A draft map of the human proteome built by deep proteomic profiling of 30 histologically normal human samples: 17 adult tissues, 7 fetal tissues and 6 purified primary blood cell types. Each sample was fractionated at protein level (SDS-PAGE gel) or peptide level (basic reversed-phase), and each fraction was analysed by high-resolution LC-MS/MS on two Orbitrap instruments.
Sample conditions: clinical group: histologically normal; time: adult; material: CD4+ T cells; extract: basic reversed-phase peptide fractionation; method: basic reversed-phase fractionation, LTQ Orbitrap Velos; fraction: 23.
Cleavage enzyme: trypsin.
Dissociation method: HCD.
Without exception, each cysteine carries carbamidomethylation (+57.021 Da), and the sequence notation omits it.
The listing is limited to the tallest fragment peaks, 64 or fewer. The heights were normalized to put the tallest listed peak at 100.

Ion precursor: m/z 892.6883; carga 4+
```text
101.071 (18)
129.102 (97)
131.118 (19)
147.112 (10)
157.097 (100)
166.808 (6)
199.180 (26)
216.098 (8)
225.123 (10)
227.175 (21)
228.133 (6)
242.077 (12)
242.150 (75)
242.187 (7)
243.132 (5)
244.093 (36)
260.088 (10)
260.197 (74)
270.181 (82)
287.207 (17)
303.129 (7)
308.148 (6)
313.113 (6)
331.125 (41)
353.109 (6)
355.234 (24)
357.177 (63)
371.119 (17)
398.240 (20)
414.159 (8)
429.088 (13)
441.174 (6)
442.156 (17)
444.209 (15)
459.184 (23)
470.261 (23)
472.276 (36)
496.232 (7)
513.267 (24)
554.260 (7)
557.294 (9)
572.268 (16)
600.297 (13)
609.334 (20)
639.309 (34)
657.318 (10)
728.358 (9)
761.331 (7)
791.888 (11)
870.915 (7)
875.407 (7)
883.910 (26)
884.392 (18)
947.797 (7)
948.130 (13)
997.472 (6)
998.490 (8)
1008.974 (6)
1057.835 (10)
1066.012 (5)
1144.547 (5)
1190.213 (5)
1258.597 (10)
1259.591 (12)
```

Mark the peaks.
147.112	y1 +K
260.197	y2 +I
472.276	y4 +PD
609.334	y5 +H
884.392	y7 +CD
1144.547	y9 +FI
1258.597	y10 +N
1008.974	y17^2+
157.097	b1 +(+43.01)-L
270.181	b2 +L
398.240	b3 +Q
513.267	b4 +D
600.297	b5 +S
657.318	b6 +G
728.358	b7 +A
639.309	b6-18
129.102	a1
242.187	a2
199.180	int. II-28
216.098	int. SGA
227.175	int. II
228.133	int. LN
242.077	int. DSG-18
242.150	int. LQ
244.093	int. QD
260.088	int. DSG
313.113	int. QDS-18
331.125	int. QDS
357.177	int. LQD
444.209	int. LQDS
101.071	imm. Q
1259.591	y10 M+1

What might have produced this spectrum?
(+43.01)-LLQDSGAPDGTLNIIHGQHEAVNFICDHPDIK (confidence 0.99)